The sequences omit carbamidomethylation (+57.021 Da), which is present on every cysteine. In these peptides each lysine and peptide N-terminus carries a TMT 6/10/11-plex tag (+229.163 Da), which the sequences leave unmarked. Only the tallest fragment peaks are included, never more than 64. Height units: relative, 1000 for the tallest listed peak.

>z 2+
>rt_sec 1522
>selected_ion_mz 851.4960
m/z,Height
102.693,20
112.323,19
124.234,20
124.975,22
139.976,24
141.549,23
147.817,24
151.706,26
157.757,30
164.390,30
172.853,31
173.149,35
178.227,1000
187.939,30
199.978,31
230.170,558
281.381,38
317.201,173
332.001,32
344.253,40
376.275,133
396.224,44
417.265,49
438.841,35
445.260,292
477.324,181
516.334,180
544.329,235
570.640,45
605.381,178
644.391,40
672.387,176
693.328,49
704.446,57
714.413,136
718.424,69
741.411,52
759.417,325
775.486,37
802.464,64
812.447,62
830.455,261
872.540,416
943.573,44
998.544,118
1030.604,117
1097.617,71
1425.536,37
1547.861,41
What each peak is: intact tag (230.170) | b_1 (317.201) | y_1 (376.275) | PAVQ internal (396.224) | a_2 (417.265) | b_2 (445.260) | y_2 (477.324) | a_3 (516.334) | b_3 (544.329) | y_3 (605.381) | a_4 (644.391) | b_4 (672.387) | y_4 (704.446) | b_5-H2O (741.411) | b_5 (759.417) | y_5 (775.486) | a_6 (802.464) | b_6-H2O (812.447) | b_6 (830.455) | y_6 (872.540) | y_7 (943.573) | b_8 (998.544) | y_8 (1030.604) | b_9 (1097.617)
Matches:
#1 SQVQSAPAVQTK (0.99)
Modified residues: only the fixed ones; Molecular formula: C68[13C]8H130N18[15N]2O23; Calculated mass: 1700.9827 Da; Precursor error: -3.1 ppm; Source protein: Trifunctional enzyme subunit beta, mitochondrial (Hadhb, Q60587); Protein's organism: Rattus norvegicus; Specificity: one end was not made by the enzyme; Residues the ladder does not order: none

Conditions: Species sampled: Rattus norvegicus. Proteolytic enzyme: trypsin. Instrument used: Q Exactive. Fragmentation used: HCD.